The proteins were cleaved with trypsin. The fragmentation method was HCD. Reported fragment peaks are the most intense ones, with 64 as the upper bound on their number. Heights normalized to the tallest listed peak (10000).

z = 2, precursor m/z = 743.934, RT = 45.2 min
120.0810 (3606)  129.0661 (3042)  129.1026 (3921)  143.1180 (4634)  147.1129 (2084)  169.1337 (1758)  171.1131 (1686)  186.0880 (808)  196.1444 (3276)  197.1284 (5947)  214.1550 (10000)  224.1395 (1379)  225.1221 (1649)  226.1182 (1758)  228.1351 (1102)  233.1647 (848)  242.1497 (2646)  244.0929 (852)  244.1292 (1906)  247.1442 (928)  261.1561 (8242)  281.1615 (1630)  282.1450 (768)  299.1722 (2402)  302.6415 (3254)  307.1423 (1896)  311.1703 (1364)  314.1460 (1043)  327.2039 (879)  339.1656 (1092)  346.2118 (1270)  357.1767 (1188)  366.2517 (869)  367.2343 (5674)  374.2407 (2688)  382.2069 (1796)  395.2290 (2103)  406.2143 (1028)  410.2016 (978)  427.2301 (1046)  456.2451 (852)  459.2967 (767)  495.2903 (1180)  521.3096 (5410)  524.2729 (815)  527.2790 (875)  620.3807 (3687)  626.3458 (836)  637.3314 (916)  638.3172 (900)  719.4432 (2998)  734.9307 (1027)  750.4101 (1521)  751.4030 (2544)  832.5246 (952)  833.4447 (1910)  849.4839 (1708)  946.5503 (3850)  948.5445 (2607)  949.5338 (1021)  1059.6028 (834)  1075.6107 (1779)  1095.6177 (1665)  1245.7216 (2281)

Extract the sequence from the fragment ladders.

The precursor, m/z 743.934 with charge state 2+, has neutral mass 1485.853 Da.

y ions: C-terminus first, starting mass water plus a proton (19.018):
y1 147.1129: +128.0951 = K
y2 261.1561: +114.0432 = N
y3 374.2407: +113.0846 = L/I
y4 521.3096: +147.0689 = F
y5 620.3807: +99.0711 = V
y6 719.4432: +99.0625 = V
y7 832.5246: +113.0814 = L/I
y9 1075.6107: +243.0861 = a gap that may be D + Q, or E + N, or G + W (this step gives no order)
y11 1245.7216: +170.1109 = a gap that may be A + V, or G + L/I (this step gives no order)
From the last y ion to the intact peptide (MH+): 241.14 = a gap that may be L/I + Q (this step gives no order)

b ions, from the N-terminus, starting at a proton (1.007):
b2 242.1497: +241.1424 = a gap that may be L/I + Q (this step gives no order)
b3 299.1722: +57.0225 = G

The complement of y 1075.6107 lies 113.09 from b 299.1722: L/I

What the steps support is <gap 241.1424>GL<gap 243.0861>LVVFLNK; they leave the rest open. Leu and Ile weigh the same, so both are written L.

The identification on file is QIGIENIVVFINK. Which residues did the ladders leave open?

Gap 241.1424 -> QI (241.143)
Gap 243.0861 -> EN (243.086)
Whole peptide: calculated 1485.856 Da, measured 1485.853.

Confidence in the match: near certain, 99%
Peak identities: 120.0810: imm. F; 129.1026: y(1)-H2O; 143.1180: int IG-CO; 147.1129: y(1); 171.1131: int IG; 214.1550: a(2); 224.1395: b(2)-H2O; 225.1221: b(2)-NH3; 228.1351: int NI; 242.1497: b(2); 244.0929: int EN; 244.1292: y(2)-NH3; 247.1442: int VF; 261.1561: y(2); 281.1615: b(3)-H2O; 282.1450: b(3)-NH3; 299.1722: b(3); 327.2039: int NIV; 339.1656: int IEN-H2O; 346.2118: int VVF; 357.1767: int IEN; 374.2407: y(3); 395.2290: b(4)-NH3; 456.2451: int ENIV; 459.2967: int IVVF; 521.3096: y(4); 524.2729: b(5)-NH3; 620.3807: y(5); 637.3314: b(6)-H2O; 638.3172: b(6)-NH3; 719.4432: y(6); 734.9307: prec-H2O 2+; 750.4101: b(7)-H2O; 751.4030: b(7)-NH3; 832.5246: y(7); 849.4839: b(8)-H2O; 948.5445: b(9)-H2O; 949.5338: b(9)-NH3; 1075.6107: y(9); 1095.6177: b(10)-H2O; 1245.7216: y(11)